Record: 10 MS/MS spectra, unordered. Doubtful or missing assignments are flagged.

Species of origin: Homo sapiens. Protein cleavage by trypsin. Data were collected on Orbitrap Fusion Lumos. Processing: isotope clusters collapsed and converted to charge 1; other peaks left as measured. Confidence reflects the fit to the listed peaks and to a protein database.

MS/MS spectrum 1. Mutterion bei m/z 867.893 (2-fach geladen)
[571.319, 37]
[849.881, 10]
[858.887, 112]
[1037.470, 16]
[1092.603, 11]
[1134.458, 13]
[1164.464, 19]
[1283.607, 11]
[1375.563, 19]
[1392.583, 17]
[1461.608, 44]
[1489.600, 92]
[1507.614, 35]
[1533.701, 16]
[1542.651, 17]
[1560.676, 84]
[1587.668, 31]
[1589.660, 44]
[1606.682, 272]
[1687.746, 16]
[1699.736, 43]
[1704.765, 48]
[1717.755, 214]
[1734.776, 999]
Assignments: 571.319 [y5]; 858.887 [p-H2O++]; 1037.470 [y8]; 1164.464 [b9]; 1283.607 [y10]; 1375.563 [b11]; 1461.608 [a12]; 1489.600 [b12]; 1533.701 [y12]; 1734.776 [p]
Plausible peptides:
- NSSYFVEWIPNNVK and a calcium ion in place of two protons (+37.947 Da), position not fixed by the fragments, probability 0.40
- none of these, probability 0.60

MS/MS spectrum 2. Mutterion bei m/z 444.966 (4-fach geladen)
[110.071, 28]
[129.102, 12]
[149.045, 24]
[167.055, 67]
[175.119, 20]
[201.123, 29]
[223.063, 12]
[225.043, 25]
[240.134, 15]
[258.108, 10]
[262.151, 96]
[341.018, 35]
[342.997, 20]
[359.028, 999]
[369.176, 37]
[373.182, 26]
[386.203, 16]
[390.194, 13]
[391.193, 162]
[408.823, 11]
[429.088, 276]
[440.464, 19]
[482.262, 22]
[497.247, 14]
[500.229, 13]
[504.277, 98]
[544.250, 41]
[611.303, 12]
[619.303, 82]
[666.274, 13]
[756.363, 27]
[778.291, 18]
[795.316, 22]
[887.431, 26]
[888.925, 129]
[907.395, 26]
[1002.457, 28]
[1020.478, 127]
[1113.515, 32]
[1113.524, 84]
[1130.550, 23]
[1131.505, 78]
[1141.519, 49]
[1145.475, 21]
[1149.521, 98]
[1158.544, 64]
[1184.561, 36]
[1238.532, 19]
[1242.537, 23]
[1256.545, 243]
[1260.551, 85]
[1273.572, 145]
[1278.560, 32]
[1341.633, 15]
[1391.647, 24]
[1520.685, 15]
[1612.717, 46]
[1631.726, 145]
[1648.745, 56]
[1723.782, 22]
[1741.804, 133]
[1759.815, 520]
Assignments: 110.071 [immonium H]; 175.119 [y1]; 240.134 [b2-NH3]; 262.151 [y2]; 369.176 [b3-NH3]; 373.182 [y3-H2O]; 386.203 [b3]; 391.193 [y3]; 440.464 [p-H2O++++]; 482.262 [b4-NH3]; 504.277 [y4]; 611.303 [b5-NH3]; 619.303 [y5]; 756.363 [y6]; 778.291 [b6-NH3]; 795.316 [b6]; 888.925 [p++]; 1130.550 [a9]; 1131.505 [y9-H2O]; 1141.519 [b9-NH3]; 1149.521 [y9]; 1158.544 [b9]; 1256.545 [b10-NH3]; 1260.551 [y10-H2O]; 1273.572 [b10]; 1278.560 [y10]; 1391.647 [y11]; 1520.685 [y12]; 1631.726 [y13-NH3]; 1648.745 [y13]
Plausible peptides:
- KQELEEILHDLESR with a calcium ion in place of two protons (+37.947 Da) (unlocalised), probability 0.90

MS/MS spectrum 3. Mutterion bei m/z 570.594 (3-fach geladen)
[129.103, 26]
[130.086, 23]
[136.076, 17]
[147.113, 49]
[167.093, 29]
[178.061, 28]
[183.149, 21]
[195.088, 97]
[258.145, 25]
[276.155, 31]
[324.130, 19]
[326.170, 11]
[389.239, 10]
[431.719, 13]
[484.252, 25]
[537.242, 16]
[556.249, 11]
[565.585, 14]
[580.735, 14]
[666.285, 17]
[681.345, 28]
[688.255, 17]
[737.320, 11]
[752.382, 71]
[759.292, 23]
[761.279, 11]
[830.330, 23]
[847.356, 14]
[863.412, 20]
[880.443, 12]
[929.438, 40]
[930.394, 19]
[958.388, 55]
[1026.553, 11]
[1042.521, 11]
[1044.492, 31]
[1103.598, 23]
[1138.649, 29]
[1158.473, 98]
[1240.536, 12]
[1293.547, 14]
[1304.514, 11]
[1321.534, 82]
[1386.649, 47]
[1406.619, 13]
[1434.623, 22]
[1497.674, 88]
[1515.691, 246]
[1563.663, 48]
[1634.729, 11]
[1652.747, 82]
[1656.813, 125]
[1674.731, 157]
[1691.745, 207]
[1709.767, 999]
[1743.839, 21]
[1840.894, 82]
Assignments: nothing assigned
Plausible peptides: unidentified

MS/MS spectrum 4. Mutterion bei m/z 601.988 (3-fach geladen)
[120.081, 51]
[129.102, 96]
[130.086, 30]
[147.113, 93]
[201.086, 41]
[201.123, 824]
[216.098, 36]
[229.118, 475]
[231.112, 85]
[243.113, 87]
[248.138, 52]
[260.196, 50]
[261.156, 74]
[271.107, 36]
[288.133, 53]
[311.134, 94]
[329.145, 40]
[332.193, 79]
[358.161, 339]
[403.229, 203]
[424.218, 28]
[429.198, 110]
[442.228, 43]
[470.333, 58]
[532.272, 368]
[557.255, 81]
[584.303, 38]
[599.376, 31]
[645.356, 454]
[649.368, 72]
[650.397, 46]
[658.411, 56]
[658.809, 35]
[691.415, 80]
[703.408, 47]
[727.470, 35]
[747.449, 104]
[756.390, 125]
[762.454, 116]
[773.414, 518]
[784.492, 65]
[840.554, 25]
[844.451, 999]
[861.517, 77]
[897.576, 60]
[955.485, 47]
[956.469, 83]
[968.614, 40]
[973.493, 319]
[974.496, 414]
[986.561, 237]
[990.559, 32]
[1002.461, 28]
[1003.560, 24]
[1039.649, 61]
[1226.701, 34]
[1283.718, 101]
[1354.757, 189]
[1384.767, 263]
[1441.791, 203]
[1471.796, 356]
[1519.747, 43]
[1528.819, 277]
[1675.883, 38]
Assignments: 120.081 [immonium F]; 129.102 [y1-H2O]; 130.086 [y1-NH3]; 147.113 [y1]; 248.138 [a2]; 260.196 [y2]; 470.333 [y4]; 599.376 [y5]; 658.809 [b12-H2O++]; 784.492 [y6]; 897.576 [y7]; 968.614 [y8]; 1002.461 [b10-H2O]; 1039.649 [y9]; 1283.718 [y11]; 1354.757 [y12]; 1441.791 [y13]; 1528.819 [y14]; 1675.883 [y15]
Plausible peptides:
- QFSSADEAALK[Carbamidomethyl]EPIIK, probability 0.75
- none of these, probability 0.25

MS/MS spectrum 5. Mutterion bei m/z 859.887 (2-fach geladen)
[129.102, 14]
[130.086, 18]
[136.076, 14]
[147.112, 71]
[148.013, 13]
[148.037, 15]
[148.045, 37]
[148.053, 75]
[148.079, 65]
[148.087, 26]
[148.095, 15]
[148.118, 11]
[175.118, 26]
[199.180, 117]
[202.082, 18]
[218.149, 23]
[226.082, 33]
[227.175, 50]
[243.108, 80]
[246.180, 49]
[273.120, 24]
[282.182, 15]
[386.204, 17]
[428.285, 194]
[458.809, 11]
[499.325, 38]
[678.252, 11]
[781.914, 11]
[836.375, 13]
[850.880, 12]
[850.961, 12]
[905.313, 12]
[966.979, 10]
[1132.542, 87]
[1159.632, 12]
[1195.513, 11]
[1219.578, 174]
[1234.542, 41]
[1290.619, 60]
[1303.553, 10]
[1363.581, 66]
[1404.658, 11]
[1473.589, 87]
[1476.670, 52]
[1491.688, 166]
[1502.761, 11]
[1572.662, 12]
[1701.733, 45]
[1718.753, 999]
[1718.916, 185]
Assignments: 129.102 [y1-H2O]; 130.086 [y1-NH3]; 147.112 [y1]; 226.082 [b2-NH3]; 243.108 [b2]; 246.180 [y2]; 850.880 [p-H2O++]; 1234.542 [y11]; 1363.581 [y12]; 1473.589 [b13]; 1476.670 [y13]; 1572.662 [b14]
Plausible peptides:
- NQLEESEFTC[Carbamidomethyl]AAAVK plus a sodium ion in place of a proton (+21.982 Da), site not determined, probability 0.40
- none of these, probability 0.60

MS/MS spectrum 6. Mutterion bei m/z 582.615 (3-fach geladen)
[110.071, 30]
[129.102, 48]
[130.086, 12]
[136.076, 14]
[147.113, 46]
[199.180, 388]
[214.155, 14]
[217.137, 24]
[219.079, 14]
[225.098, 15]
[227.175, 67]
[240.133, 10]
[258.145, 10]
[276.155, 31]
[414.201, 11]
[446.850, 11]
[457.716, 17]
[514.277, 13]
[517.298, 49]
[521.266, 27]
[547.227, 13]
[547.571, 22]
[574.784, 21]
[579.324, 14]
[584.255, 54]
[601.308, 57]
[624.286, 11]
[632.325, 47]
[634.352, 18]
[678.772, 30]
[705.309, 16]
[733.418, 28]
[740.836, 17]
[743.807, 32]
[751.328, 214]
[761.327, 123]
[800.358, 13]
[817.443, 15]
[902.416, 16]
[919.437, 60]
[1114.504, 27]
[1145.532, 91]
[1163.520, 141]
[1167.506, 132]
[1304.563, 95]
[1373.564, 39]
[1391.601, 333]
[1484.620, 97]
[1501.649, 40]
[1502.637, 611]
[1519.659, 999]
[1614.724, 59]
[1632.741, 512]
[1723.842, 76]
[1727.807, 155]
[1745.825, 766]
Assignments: 110.071 [immonium H]; 129.102 [y1-H2O]; 130.086 [y1-NH3]; 147.113 [y1]; 199.180 [a2]; 225.098 [internal-SH]; 227.175 [b2]; 258.145 [y2-H2O]; 276.155 [y2]; 414.201 [b7++]; 457.716 [b8++]; 517.298 [y4]; 579.324 [b5]; 584.255 [y10++]; 632.325 [y5]; 751.328 [y13-H2O++]; 800.358 [b14++]; 902.416 [y8-NH3]; 919.437 [y8]; 1114.504 [b10]; 1167.506 [y10]; 1304.563 [y11]; 1391.601 [y12]; 1501.649 [y13-H2O]; 1502.637 [y13-NH3]; 1519.659 [y13]; 1614.724 [y14-H2O]; 1632.741 [y14]; 1745.825 [p]
Plausible peptides:
- LIQSHPESAEDLQEK with a sodium ion in place of a proton (+21.982 Da) (unlocalised), probability 0.90

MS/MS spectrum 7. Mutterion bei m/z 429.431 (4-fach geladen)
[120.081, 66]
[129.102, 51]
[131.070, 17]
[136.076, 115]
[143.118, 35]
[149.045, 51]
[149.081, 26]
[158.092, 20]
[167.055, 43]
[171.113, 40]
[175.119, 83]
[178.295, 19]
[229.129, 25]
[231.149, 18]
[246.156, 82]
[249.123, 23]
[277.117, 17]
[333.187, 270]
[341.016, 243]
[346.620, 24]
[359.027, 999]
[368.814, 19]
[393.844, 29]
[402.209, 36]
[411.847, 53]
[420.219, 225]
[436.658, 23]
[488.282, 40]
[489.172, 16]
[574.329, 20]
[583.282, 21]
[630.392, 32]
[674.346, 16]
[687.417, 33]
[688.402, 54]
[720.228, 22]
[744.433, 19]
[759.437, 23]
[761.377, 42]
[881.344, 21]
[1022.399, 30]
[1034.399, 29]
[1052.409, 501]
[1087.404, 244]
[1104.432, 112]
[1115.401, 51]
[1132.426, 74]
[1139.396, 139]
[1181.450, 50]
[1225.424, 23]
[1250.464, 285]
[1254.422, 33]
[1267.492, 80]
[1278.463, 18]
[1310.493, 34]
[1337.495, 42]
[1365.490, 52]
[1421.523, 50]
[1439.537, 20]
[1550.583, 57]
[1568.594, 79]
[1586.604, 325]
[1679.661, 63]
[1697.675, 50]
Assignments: 120.081 [immonium F]; 136.076 [immonium Y]; 158.092 [y1-NH3]; 175.119 [y1]; 229.129 [y2-NH3]; 246.156 [y2]; 333.187 [y3]; 402.209 [y4-H2O]; 420.219 [y4]; 436.658 [b7++]; 583.282 [y5]; 1104.432 [a9]; 1115.401 [b9-NH3]; 1132.426 [b9]; 1181.450 [y10]; 1278.463 [b10-NH3]; 1310.493 [y11]; 1365.490 [b11-NH3]; 1421.523 [y12-H2O]; 1439.537 [y12]; 1568.594 [y13-H2O]; 1586.604 [y13]
Plausible peptides:
- KFEEEGNPYYSSAR with a calcium ion in place of two protons (+37.947 Da); the site is not settled, probability 0.90

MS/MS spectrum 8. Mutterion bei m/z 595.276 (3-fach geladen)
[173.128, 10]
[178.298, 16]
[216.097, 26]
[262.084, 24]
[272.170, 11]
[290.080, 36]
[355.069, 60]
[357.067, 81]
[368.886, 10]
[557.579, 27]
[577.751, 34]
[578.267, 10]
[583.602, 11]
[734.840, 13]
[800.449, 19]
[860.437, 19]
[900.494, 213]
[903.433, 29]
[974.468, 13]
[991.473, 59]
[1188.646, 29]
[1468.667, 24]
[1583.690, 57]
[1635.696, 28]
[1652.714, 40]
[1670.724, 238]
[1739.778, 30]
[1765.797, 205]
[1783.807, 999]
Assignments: 173.128 [a2]; 557.579 [y14+++]; 734.840 [y12++]; 1468.667 [y12]; 1583.690 [y13]; 1652.714 [y14-H2O]; 1670.724 [y14]; 1783.807 [p]
Plausible peptides:
- LSDDNTIGKEEIQQR with a calcium ion in place of two protons (+37.947 Da) (unlocalised), probability 0.40
- none of these, probability 0.60

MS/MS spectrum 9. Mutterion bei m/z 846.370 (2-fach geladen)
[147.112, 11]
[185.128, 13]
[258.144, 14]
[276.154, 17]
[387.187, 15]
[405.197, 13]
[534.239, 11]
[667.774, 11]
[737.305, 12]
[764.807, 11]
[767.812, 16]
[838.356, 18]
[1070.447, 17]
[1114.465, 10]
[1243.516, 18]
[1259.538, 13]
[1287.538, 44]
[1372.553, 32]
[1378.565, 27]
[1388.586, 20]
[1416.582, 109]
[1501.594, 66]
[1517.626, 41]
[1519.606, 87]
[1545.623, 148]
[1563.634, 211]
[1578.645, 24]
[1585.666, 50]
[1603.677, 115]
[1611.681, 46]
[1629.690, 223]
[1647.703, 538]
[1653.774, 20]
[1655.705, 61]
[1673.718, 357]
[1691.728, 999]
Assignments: 147.112 [y1]; 185.128 [b2]; 258.144 [y2-H2O]; 276.154 [y2]; 387.187 [y3-H2O]; 405.197 [y3]; 534.239 [y4]; 1259.538 [a11]; 1287.538 [b11]; 1388.586 [a12]; 1416.582 [b12]; 1517.626 [a13]; 1545.623 [b13]; 1578.645 [y13]; 1691.728 [p]
Plausible peptides:
- IAEFTTNLTEEEEK with a calcium ion in place of two protons (+37.947 Da) (unlocalised), probability 0.40
- none of these, probability 0.60

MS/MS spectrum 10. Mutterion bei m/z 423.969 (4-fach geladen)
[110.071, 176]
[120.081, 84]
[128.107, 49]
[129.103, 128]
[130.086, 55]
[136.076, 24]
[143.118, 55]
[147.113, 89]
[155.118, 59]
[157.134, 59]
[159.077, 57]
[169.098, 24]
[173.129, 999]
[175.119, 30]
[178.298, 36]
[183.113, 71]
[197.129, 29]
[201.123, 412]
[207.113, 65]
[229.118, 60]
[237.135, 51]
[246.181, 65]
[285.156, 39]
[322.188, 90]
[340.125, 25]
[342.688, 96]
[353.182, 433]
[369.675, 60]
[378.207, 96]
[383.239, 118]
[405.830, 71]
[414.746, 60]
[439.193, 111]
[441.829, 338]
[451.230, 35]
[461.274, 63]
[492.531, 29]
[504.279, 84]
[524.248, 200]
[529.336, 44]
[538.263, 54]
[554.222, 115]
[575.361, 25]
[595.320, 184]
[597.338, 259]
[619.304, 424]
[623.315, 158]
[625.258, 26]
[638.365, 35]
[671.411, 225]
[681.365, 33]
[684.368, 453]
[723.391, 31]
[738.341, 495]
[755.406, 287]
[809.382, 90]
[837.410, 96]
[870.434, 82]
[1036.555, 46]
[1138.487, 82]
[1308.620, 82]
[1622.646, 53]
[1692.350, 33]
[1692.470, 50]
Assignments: 110.071 [immonium H]; 129.103 [y1-H2O]; 130.086 [y1-NH3]; 147.113 [y1]; 159.077 [internal-AS]; 173.129 [a2]; 183.113 [b2-H2O]; 201.123 [b2]; 237.135 [internal-VH]; 246.181 [y2]; 322.188 [internal-AIH]; 340.125 [internal-HSD]; 342.688 [y6++]; 378.207 [y7++]; 383.239 [y3]; 439.193 [internal-HSDV]; 451.230 [internal-S[Formyl]VHV]; 597.338 [y5]; 684.368 [y6]; 755.406 [y7]; 870.434 [y8]; 1308.620 [y12]
Plausible peptides:
- TVAIHSDVDASS[Formyl]VHVK, probability 0.85
- none of these, probability 0.15
Modified residues: formylation on S12 | Elemental formula: C72H117N21O26 | Bonds covered: 9 of 15 | Order not fixed by the main ion series: T1-V2, A3-I4, H5-V8, S12-V13